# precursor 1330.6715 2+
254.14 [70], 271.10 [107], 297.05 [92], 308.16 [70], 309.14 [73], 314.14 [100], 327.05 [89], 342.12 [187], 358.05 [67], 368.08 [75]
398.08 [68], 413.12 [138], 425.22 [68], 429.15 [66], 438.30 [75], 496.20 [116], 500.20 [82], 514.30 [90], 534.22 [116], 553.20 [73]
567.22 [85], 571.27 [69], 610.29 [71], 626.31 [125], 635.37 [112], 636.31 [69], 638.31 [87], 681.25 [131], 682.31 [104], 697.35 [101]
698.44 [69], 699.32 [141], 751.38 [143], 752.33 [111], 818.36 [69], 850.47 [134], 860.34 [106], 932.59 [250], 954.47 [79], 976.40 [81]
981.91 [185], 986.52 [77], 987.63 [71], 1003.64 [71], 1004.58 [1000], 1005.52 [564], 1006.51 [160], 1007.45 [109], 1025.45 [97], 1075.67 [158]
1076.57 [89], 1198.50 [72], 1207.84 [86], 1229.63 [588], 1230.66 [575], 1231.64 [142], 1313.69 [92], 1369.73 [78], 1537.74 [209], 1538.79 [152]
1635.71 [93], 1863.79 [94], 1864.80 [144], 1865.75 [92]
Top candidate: GAAAAATGQPGTAPAGT(+79.97)PGAPPLAGMAIVK(+8.01) (confidence 99%)
PTMs: phosphorylation on T17 and a heavy SILAC label on K30
Calculated monoisotopic mass: 2659.3284 Da
Matched intensity: 65%
Bond coverage: 17 of 29
Protein: Transcription intermediary factor 1-beta (TRIM28, Q13263)
Location: 525-554
Measured neutral mass: 2659.328 Da
Fragment matches: y2 = 254.14, b4 = 271.10, a5 = 314.14, b5 = 342.12, b6 = 413.12, y4 = 438.30, b7-H2O = 496.20, b7 = 514.30, b8-H2O = 553.20, b8 = 571.27, y6 = 626.31, b9-H2O = 681.25, y7 = 697.35, b9 = 699.32, y17^2 = 818.36, y21-H3PO4^2 = 932.59, b12 = 954.47, y10-H2O = 986.52, y10 = 1004.58, y10 iso1 = 1005.52, b13 = 1025.45, y11 = 1075.67, y11 iso1 = 1076.57, y13 = 1229.63, y13 iso1 = 1230.66, y15-H3PO4 = 1369.73, y17-H3PO4 = 1537.74, y16 = 1538.79, y17 = 1635.71, y20 = 1864.80, y20 iso1 = 1865.75

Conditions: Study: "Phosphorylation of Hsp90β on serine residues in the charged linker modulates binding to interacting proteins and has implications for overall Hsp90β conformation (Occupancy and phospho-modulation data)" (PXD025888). Sample: Homo sapiens. MS/MS acquired on Orbitrap Fusion. Fragment masses are of low resolution, good to about 0.5 m/z.